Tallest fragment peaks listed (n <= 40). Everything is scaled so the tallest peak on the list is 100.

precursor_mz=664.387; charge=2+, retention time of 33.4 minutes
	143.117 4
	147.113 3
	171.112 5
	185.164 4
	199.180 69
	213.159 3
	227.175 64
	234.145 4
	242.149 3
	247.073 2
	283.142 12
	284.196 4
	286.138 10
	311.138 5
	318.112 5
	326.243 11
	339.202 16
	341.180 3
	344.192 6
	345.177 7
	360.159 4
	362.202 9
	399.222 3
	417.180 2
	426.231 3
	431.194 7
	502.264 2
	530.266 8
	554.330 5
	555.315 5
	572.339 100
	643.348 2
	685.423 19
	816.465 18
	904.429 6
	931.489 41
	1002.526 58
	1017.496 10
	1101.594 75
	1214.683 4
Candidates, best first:
1) IIVAN[Deamidated]MLPLQSK | firm, 99%
Modifications: deamidation on N5; Calculated mass: 1326.7581 Da; Share of listed intensity explained: 93%; Bond coverage: 10 of 11; Residues whose order the peaks leave open: P8-L9
Assigned peaks:
572.34: y5
1101.59: y10
199.18: a2
227.18: b2
1002.53: y9
931.49: y8
685.42: y6
816.47: y7
339.20: internal PLQ
326.24: b3
286.14: internal VAN[Deamidated]
362.20: y3
345.18: y3-NH3
431.19: internal AN[Deamidated]ML
344.19: y3-H2O
555.32: y5-NH3
318.11: internal AN[Deamidated]M
171.11: internal VA
554.33: y5-H2O
185.16: internal IV-CO
234.15: y2
1214.68: y11
143.12: internal VA-CO
360.16: internal N[Deamidated]ML
284.20: internal IVA
426.23: internal PLQS
213.16: internal IV
399.22: internal IVAN[Deamidated]
242.15: internal LQ
147.11: y1
643.35: b6
247.07: internal N[Deamidated]M
417.18: internal VAN[Deamidated]M

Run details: The sample was taken from Arabidopsis thaliana. Peptides were generated by digestion with trypsin.